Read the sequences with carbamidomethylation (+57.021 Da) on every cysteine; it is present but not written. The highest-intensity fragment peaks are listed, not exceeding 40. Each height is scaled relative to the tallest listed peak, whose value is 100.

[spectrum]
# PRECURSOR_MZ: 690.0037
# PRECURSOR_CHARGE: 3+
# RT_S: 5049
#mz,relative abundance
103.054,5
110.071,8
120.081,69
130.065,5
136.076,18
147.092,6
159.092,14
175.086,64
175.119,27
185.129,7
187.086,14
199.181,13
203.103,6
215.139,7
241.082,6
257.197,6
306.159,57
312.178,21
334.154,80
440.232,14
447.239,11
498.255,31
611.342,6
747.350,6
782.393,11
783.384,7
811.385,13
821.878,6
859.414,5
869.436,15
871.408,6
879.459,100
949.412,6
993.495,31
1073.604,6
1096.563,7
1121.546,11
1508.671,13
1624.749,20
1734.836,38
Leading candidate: FWLLEEEQNPGNIWHR (prob. 0.99)
Mass error: -3.4 ppm; Share of listed intensity explained: 71%; Bond coverage: 11 of 15; Precursor neutral mass: 2066.989 Da; Order taken from the database: F1-W2, G11-N12
Fragment assignments: y1 = 175.119, y2 = 312.178, y3 = 498.255, y4 = 611.342, y6 = 782.393, y7 = 879.459, y7²⁺ = 440.232, y8 = 993.495, y9 = 1121.546, y12 = 1508.671, y13²⁺ = 811.385, y14 = 1734.836, b2 = 334.154, b3 = 447.239, y14-NH3²⁺ = 859.414, a2 = 306.159, immonium H = 110.071, immonium F = 120.081, immonium W = 159.092

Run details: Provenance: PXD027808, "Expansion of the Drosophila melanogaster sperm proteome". Organism: Drosophila melanogaster. The sample: strain: w1118; material: sperm from seminal vesicles; time: 7 days old; medium: cornmeal medium. Proteolytic enzyme: trypsin. Instrument of acquisition: Q Exactive.